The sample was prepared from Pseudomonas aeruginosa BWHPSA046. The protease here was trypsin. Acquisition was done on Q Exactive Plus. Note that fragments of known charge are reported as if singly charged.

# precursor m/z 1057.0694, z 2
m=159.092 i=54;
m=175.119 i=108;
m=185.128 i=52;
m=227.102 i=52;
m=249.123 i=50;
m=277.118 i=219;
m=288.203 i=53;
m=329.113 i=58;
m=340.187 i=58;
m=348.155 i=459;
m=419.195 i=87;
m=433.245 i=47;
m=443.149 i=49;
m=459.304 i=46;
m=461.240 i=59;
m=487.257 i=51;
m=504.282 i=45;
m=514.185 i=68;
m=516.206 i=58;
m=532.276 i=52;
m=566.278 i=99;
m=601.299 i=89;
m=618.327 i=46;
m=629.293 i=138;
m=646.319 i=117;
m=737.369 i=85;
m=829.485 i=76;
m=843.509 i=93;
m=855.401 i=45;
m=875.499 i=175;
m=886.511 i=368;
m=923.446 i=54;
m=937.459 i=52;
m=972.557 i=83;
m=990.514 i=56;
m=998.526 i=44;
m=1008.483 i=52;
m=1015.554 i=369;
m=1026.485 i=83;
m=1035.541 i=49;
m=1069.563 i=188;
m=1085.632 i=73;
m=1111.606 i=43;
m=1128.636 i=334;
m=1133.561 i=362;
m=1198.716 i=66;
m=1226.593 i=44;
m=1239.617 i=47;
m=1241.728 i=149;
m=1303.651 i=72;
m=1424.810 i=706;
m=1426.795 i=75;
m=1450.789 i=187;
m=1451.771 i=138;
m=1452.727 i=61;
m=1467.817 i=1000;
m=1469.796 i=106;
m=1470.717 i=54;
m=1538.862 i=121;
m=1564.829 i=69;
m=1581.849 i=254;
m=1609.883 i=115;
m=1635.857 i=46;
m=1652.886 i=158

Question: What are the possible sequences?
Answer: FEALANPELLEGGAELK[+43.0058]IR [0.90]

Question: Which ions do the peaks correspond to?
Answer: 175.119 = y1, 288.203 = y2, 459.304 = y3, 829.485 = y7, 886.511 = y8, 1015.554 = y9, 1128.636 = y10, 1241.728 = y11, 1467.817 = y13, 1581.849 = y14, 1652.886 = y15, 277.118 = b2, 348.155 = b3, 461.240 = b4, 532.276 = b5, 646.319 = b6, 998.526 = y9-NH3, 1111.606 = y10-NH3, 1450.789 = y13-NH3, 1564.829 = y14-NH3, 1635.857 = y15-NH3, 629.293 = b6-NH3, 249.123 = a2, 433.245 = a4, 504.282 = a5, 618.327 = a6, 185.128 = AL internal, 227.102 = PE internal, 340.187 = PEL internal

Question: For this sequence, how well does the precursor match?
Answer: The theoretical m/z is 1057.0680, which gives an error of +1.3 ppm.

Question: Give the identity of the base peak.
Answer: The peak at m/z 1467.817 comes from y13, that is, the last 13 residues (PELLEGGAELKIR), charge 1+.

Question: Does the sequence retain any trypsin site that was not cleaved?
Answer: No missed cleavages.